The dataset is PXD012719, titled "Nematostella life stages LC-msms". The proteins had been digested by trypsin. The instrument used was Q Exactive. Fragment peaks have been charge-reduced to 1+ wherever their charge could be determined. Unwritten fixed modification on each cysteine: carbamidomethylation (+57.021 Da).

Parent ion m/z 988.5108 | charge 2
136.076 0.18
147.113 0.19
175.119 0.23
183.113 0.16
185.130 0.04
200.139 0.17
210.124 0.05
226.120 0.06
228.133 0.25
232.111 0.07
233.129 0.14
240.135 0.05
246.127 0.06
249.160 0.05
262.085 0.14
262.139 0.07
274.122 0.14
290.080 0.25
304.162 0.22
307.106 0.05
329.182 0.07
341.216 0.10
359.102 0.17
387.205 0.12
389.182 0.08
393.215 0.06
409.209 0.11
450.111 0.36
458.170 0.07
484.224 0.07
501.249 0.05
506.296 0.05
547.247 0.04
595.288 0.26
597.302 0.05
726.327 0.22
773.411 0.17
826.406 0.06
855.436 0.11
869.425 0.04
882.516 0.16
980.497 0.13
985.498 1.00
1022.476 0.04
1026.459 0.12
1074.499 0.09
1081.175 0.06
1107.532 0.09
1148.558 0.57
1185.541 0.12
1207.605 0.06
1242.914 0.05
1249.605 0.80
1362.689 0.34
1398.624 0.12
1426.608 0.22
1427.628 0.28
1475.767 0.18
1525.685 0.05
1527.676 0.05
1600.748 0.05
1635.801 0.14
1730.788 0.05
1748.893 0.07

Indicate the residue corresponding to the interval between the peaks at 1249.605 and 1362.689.
That is a gap of 113.084, so it matches leucine or isoleucine (L/I) (residue mass 113.084).

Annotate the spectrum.
136.076 is Imm-Y, 175.119 is y1, 200.139 is a2, 210.124 is b2-H2O, 228.133 is b2, 246.127 is internal-LC-CO, 274.122 is internal-LC, 304.162 is y2, 341.216 is b3, 387.205 is internal-LCL, 484.224 is b4-NH3, 501.249 is b4, 547.247 is y4, 597.302 is b5-NH3, 773.411 is y6, 985.498 is y8, 1148.558 is y9, 1249.605 is y10, 1362.689 is y11, 1475.767 is y12, 1635.801 is y13, 1748.893 is y14

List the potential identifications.
QVLCLLTYPDLLQDER
Assignment confidence: very strong
Not ruled out: none

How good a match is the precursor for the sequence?
-0.7 ppm, based on a calculated m/z of 988.5115.

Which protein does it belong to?
alanine transaminase (NEMVEDRAFT_v1g235651, A7SLG7), residues 78 to 93.